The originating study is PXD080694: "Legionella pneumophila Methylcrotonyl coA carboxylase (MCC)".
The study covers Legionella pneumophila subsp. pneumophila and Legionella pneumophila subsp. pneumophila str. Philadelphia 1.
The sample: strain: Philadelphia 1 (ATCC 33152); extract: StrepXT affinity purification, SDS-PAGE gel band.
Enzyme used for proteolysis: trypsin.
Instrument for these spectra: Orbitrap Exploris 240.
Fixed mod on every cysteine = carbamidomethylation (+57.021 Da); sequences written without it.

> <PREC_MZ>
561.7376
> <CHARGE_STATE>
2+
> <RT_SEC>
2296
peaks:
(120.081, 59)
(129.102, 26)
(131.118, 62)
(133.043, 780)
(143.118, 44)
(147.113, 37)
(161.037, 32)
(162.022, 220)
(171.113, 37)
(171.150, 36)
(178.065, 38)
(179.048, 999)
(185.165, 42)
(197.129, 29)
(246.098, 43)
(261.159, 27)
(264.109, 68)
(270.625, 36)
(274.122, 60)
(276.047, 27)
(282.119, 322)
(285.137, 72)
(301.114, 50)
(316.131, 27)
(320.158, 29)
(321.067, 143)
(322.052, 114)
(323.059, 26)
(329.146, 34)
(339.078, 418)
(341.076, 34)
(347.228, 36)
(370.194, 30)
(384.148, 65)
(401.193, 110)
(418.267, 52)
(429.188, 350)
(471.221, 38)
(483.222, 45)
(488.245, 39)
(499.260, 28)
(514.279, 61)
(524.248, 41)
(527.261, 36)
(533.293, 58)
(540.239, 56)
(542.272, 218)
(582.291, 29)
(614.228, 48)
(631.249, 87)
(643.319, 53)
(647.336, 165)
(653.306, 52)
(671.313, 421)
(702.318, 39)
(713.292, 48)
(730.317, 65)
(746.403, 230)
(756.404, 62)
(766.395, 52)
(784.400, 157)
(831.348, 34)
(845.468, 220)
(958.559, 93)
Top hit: GSHFIELCC (prob. 0.99)
Elemental formula: C47H71N13O15S2; Precursor mass error: -2.5 ppm; Intensity explained: 62%; Cleavages seen: 6 of 8; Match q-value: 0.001; Protein match: Propionyl CoA carboxylase beta subunit (lpg1827, Q5ZUH1); Position in protein: 356-364; Measured neutral mass: 1121.461 Da; Stretches of unproven order: G1-H3
Matched peaks: {"120.081": "imm F", "133.043": "imm C(cam)", "161.037": "y1-H2O", "179.048": "y1", "261.159": "int. FI", "264.109": "b3-H2O", "274.122": "int. LC", "282.119": "b3", "321.067": "y2-H2O", "339.078": "y2", "401.193": "a4", "429.188": "b4", "514.279": "a5", "527.261": "int. HFIE", "542.272": "b5", "643.319": "a6", "653.306": "b6-H2O", "671.313": "b6", "756.404": "a7", "784.400": "b7"}